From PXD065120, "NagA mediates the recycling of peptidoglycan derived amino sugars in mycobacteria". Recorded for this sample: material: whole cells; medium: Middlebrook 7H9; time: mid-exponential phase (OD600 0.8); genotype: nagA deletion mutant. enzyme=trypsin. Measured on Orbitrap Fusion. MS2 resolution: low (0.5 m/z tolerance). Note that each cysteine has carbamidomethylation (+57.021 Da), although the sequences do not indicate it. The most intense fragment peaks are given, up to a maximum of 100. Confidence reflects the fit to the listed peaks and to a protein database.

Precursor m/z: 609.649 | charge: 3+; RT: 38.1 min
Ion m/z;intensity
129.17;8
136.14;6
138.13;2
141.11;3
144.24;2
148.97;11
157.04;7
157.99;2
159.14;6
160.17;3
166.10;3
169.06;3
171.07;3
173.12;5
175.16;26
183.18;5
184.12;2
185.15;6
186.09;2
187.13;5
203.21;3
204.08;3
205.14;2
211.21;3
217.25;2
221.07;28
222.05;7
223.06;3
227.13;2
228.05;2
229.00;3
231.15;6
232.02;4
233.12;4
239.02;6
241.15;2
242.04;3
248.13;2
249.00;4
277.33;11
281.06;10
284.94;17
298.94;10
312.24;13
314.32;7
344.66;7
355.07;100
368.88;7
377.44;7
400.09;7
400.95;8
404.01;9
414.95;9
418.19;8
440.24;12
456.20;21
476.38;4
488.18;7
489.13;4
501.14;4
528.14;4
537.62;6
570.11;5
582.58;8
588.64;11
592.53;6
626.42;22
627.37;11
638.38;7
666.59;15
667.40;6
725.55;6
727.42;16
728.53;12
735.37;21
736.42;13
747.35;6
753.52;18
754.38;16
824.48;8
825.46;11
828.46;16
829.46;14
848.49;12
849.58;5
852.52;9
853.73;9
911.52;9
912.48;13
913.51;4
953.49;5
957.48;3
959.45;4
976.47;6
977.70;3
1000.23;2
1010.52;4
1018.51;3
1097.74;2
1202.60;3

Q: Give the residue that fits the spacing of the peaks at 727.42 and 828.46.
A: The gap is 101.04, which matches threonine (T), residue mass 101.05.

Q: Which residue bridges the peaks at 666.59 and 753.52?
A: The residue mass of serine (S) is 87.03, which matches the gap of 86.93.

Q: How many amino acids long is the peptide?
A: Residues: 15.

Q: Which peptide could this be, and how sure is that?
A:
1. LRDAPLSVM(ox)TTWQHR (prob. 0.99)

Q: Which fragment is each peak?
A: 175.16 [y1], 312.24 [y2], 440.24 [y3], 626.42 [y4], 727.42 [y5], 828.46 [y6], 414.95 [y6++], 456.20 [b4], 277.33 [b5++], 666.59 [b6], 753.52 [b7], 377.44 [b7++], 852.52 [b8], 848.49 [y14-H2O++], 159.14 [immonium W], 627.37 [y4 13C], 667.40 [b6 13C]